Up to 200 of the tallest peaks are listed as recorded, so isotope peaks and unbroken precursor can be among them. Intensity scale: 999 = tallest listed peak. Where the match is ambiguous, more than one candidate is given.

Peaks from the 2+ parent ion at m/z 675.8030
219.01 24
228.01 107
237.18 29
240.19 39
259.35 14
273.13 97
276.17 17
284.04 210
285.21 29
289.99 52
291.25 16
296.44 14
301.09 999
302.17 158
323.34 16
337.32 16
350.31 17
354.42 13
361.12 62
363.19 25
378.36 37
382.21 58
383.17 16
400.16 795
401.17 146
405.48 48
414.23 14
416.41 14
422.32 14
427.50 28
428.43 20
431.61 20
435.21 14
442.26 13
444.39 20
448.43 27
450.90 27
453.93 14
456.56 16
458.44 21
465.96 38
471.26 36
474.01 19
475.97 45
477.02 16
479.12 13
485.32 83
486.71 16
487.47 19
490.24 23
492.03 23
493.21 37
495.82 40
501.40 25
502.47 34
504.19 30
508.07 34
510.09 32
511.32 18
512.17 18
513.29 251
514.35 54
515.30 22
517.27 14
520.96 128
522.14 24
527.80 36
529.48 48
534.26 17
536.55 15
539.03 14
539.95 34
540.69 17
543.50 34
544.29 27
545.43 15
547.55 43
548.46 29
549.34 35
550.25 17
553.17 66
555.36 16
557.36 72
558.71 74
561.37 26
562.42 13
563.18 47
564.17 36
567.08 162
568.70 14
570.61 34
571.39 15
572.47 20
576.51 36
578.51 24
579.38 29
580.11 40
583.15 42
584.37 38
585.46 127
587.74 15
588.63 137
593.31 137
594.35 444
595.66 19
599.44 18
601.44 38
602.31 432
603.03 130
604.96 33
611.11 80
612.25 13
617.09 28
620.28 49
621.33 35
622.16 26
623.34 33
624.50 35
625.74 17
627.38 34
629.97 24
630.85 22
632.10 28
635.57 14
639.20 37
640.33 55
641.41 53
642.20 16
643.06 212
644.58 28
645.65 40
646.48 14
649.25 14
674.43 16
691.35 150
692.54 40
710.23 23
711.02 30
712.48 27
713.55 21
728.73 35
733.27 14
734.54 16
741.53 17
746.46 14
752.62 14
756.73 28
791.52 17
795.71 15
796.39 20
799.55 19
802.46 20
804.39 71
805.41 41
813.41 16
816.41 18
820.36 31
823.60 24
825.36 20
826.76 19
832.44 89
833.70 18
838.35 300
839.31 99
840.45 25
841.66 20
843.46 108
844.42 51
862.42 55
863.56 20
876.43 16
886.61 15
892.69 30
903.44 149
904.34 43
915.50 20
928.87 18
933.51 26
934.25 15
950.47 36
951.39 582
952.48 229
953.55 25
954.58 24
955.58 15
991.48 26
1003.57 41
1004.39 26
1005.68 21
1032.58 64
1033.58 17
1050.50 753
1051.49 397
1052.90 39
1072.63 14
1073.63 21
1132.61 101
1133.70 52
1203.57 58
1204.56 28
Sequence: YHVIKSDC(cam)EAE (99%)
Formula: C57H87N15O21S
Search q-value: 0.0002
Order not fixed by the main ion series: S6-D7
Marked peaks: 219.01 y2; 273.13 a2; 301.09 b2; 382.21 b3-H2O; 383.17 b3-H2O isotope; 400.16 b3; 401.17 b3 isotope; 485.32 a4; 513.29 b4; 514.35 b4 isotope; 585.46 y10-H2O^2; 594.35 y10^2; 602.31 b10^2; 710.23 y6; 820.36 y7-H2O; 838.35 y7; 839.31 y7 isotope; 843.46 b7; 844.42 b7 isotope; 951.39 y8; 952.48 y8 isotope; 1003.57 b8; 1004.39 b8 isotope; 1050.50 y9; 1051.49 y9 isotope; 1132.61 b9; 1133.70 b9 isotope; 1203.57 b10; 1204.56 b10 isotope

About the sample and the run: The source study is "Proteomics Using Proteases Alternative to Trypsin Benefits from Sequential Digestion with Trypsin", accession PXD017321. Sample from Schizosaccharomyces pombe OY26. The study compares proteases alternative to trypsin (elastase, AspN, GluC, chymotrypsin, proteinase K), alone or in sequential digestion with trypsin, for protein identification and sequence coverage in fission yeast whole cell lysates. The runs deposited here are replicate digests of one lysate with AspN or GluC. Cells lysed in RIPA with protease inhibitors, short in-gel run on 4-12% Bis-Tris gel, reduction/alkylation, in-gel digestion (AspN or GluC, 16 h), C18 StageTip desalting; nanoLC C18 110 min gradient, Orbitrap Elite, top-20 CID in ion trap. The sample: strain: oy26; material: whole cell lysate; extract: in-gel digest with GluC. Cleavage enzyme: Glu-C. Instrument = LTQ Orbitrap Elite; fragmentation = CID. Fragment tolerance: 0.5 m/z.